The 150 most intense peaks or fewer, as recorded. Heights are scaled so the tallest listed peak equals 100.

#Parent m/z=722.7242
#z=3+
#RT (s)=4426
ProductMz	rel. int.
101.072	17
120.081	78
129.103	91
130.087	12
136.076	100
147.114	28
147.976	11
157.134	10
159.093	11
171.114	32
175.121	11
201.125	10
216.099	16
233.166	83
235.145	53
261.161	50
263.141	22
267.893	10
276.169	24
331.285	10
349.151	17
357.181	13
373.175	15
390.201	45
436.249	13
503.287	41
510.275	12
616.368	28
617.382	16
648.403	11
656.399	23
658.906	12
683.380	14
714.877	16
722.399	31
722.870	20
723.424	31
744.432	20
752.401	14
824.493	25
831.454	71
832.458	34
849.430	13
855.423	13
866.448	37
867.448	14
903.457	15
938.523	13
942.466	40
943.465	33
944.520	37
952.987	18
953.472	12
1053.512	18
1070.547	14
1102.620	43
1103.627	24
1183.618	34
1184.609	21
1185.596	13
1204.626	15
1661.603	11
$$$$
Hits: {"FKELYANPTSALSQLLNEK": 0.99}
Modified residues: none | Chemical formula: C98H156N24O31 | Theoretical neutral mass: 2165.1368 Da | Mass error: +6.4 ppm | Explained intensity: 48% | Cleavages seen: 10 of 18 | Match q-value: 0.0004 | Protein match: ATP-dependent permease MDL2, mitochondrial (MDL2, P33311) | Taxon: Saccharomyces cerevisiae | Precursor neutral mass: 2165.151 Da | Stretches of unproven order: F1-K2, E3-A6, P8-T9, S10-L12, N17-E18
Explained peaks:
101.072 Q immonium
120.081 F immonium
129.103 y1-18
130.087 y1-17
136.076 Y immonium
147.114 y1
276.169 b2
349.151 int. YAN
357.181 int. LNE
373.175 y3-17
390.201 y3
503.287 y4
616.368 y5
744.432 y6
752.401 b6
831.454 y7
832.458 y7+i
849.430 b7-17
866.448 b7
867.448 b7+i
1102.620 y10
1103.627 y10+i

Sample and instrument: Sample origin: Saccharomyces cerevisiae. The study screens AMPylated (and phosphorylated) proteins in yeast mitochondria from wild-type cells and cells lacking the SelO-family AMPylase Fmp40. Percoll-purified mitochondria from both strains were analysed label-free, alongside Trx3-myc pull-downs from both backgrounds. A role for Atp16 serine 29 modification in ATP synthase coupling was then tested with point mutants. Conditions of this sample: material: mitochondria; genotype: wild type; method: Orbitrap Exploris 480, DDA positive mode. enzyme=trypsin. Method used for fragmentation: HCD.